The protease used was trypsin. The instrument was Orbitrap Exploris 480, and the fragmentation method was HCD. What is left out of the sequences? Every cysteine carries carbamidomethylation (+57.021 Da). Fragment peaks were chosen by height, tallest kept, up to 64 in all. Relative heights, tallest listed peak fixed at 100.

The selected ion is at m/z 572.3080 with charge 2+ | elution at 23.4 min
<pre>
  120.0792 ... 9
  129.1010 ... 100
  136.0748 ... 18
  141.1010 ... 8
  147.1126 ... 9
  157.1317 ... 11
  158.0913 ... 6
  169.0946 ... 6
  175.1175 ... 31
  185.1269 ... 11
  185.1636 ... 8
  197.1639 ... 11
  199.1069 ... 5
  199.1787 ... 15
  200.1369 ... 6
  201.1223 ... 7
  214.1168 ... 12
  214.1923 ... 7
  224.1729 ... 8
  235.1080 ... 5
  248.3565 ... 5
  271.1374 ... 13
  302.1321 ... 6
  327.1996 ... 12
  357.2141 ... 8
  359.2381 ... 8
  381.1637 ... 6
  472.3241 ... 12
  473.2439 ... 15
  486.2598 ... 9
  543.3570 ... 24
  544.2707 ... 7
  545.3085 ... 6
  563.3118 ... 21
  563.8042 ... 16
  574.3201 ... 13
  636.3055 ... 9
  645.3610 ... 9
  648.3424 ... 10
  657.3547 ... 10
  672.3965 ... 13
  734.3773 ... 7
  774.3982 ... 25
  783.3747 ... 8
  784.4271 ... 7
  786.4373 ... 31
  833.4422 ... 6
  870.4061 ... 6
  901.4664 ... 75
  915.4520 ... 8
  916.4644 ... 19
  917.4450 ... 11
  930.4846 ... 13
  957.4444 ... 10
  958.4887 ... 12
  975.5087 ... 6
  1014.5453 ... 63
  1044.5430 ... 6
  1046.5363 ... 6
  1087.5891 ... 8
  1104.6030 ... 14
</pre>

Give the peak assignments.
y1 +R (175.12); y5 (574.32); y6 +A (645.36); y7 +E (774.40); y9 +GV (930.48); y10 +N (1044.54); b2 +VN (214.12); b3 +G (271.14); b8 (784.43); y1-NH3 (158.09); p-H2O 2+ (563.31); p-NH3 2+ (563.80)

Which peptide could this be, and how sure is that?
VNGVEATLGQR (99%)
Apparently also in the isolation window: KLDNEALLAR/2 at m/z 571.83, with y3 (359.24); y5 (543.36); y6 (672.40); y7 (786.44); y8 (901.47); y9 (1014.55)